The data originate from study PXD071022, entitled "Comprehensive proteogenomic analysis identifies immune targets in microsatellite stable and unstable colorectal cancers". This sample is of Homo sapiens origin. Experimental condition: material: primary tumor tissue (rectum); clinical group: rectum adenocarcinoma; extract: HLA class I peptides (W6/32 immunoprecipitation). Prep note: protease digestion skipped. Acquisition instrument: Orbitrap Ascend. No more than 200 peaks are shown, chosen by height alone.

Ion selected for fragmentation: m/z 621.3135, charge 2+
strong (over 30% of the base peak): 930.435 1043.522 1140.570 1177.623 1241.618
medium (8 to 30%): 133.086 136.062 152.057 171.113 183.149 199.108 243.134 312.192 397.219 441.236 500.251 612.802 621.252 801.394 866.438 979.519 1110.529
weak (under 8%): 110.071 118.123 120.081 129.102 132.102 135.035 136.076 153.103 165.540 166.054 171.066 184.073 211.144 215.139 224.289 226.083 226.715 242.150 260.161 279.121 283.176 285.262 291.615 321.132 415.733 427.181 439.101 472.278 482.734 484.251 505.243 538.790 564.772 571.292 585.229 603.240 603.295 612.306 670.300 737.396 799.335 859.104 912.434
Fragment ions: 132.10 = y1 +L, 260.16 = y2 +Q, 397.22 = y3 +H, 484.25 = y4 +S, 801.39 = y7 +GM(ox)L, 930.44 = y8 +E, 1043.52 = y9 +I, 1140.57 = y10 +P, 199.11 = b2 +TP, 312.19 = b3 +I, 441.24 = b4 +E, 1110.53 = b10, 242.15 = y2-H2O, 243.13 = y2-NH3, 737.40 = y7-CH4SO, 866.44 = y8-CH4SO, 912.43 = y8-H2O, 979.52 = y9-CH4SO, 482.73 = b9-H2O++, 171.11 = a2, 612.31 = precursor-H2O++, 612.80 = precursor-NH3++, 1241.62 = precursor, 183.15 = internal-PI-CO, 211.14 = internal-PI, 110.07 = imm H
Candidate sequences:
  TPIEGM(ox)LSHQL | 0.99
Modifications: oxidation on M6
Calculated mass: 1240.6122 Da
Mass error: +0.2 ppm
Intensity explained: 65%
Backbone bonds with an ion: 8 of 10
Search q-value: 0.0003
Residues the ladder does not order: G5-L7